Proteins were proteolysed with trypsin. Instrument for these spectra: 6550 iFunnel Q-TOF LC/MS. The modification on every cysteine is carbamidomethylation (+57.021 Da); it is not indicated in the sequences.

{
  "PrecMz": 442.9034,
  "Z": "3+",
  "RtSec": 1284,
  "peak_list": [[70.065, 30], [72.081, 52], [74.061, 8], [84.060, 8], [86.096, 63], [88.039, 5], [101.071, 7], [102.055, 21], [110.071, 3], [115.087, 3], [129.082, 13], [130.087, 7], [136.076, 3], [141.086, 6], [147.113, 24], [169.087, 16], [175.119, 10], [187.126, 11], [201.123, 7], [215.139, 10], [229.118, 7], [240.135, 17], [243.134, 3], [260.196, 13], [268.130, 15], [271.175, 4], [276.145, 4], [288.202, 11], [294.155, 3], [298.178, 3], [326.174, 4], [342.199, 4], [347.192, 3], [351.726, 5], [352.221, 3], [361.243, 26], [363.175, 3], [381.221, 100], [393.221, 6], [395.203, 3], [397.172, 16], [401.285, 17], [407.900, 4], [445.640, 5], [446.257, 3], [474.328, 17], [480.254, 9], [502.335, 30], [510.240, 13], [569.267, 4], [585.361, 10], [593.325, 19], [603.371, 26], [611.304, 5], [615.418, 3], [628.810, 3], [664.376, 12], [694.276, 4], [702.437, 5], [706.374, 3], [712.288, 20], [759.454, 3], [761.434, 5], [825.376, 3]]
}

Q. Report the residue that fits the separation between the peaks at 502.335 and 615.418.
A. Observed 113.083, residue mass 113.084, matched to leucine or isoleucine (L/I).

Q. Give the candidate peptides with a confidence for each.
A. HGVSESDITIIR
How sure: confident
Runners-up: none close

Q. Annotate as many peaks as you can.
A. {"imm(V)": 72.081, "imm(T)": 74.061, "imm(L/I)": 86.096, "imm(D)": 88.039, "imm(E)": 102.055, "imm(H)": 110.071, "y1": 175.119, "y2-NH3": 271.175, "b3-H2O": 276.145, "y2": 288.202, "b3": 294.155, "b4-H2O": 363.175, "y3": 401.285, "y4": 502.335, "y5": 615.418, "b7-H2O": 694.276, "b7": 712.288, "b8": 825.376}

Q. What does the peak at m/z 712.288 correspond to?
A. The ion at m/z 712.288 is b7, corresponding to the first 7 residues (HGVSESD), charge 1+.

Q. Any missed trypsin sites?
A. No site was missed.

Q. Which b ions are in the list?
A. b3, b7 and b8.

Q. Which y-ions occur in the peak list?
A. y1, y2, y3, y4 and y5.